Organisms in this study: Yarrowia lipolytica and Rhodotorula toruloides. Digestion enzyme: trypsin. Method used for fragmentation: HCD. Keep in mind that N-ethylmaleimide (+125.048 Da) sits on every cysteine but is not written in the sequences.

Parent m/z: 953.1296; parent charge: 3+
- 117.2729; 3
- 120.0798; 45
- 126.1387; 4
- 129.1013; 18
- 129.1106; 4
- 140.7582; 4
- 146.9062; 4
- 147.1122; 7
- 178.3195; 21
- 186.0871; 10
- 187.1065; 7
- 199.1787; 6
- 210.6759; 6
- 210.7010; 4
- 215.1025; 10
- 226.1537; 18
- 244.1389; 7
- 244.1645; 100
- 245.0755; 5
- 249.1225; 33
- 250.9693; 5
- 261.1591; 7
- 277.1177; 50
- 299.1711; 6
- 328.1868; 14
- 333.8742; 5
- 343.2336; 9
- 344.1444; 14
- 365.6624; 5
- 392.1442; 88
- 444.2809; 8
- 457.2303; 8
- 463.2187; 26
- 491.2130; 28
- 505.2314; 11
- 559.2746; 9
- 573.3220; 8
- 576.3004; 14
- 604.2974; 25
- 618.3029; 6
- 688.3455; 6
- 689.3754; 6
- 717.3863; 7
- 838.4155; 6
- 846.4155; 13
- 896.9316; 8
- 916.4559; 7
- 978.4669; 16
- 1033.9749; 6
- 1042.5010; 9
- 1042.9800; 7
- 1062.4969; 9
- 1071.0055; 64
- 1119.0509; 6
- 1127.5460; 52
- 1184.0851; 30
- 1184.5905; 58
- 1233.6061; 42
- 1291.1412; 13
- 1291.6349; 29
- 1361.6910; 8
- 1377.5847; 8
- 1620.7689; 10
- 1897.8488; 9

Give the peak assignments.
147.1122 (y(1)+); 244.1645 (y(2)+); 343.2336 (y(3)+); 444.2809 (y(4)+); 573.3220 (y(5)+); 688.3455 (y(6)+); 916.4559 (y(8)+); 1233.6061 (y(11)+); 1361.6910 (y(12)+); 1620.7689 (y(15)+); 846.4155 (y(16)++); 896.9316 (y(17)++); 978.4669 (y(18)++); 1042.5010 (y(19)++); 1071.0055 (y(20)++); 1127.5460 (y(21)++); 1184.0851 (y(22)++); 1291.1412 (y(24)++); 277.1177 (b(2)+); 392.1442 (b(3)+); 491.2130 (b(4)+); 604.2974 (b(5)+); 717.3863 (b(6)+); 129.1013 (y(1)-H2O+); 226.1537 (y(2)-H2O+); 1062.4969 (y(9)-NH3+); 1033.9749 (y(19)-NH3++); 249.1225 (a(2)+); 463.2187 (a(4)+); 576.3004 (a(5)+); 186.0871 (int GQ); 187.1065 (int DV-CO); 215.1025 (int DV); 245.0755 (int ED); 299.1711 (int LGQ); 328.1868 (int DVL); 344.1444 (int EDV); 457.2303 (int EDVL); 120.0798 (imm. F); 1184.5905 (y(22)++ 13C); 1291.6349 (y(24)++ 13C)

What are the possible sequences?
FEDVLLGQYTASGDKPGYLDDETVPK
Certainty: near certain, 99%

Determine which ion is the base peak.
m/z 244.1645 is y(2)+: the last 2 residues (PK), charge 1+.

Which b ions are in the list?
b2, b3, b4, b5 and b6.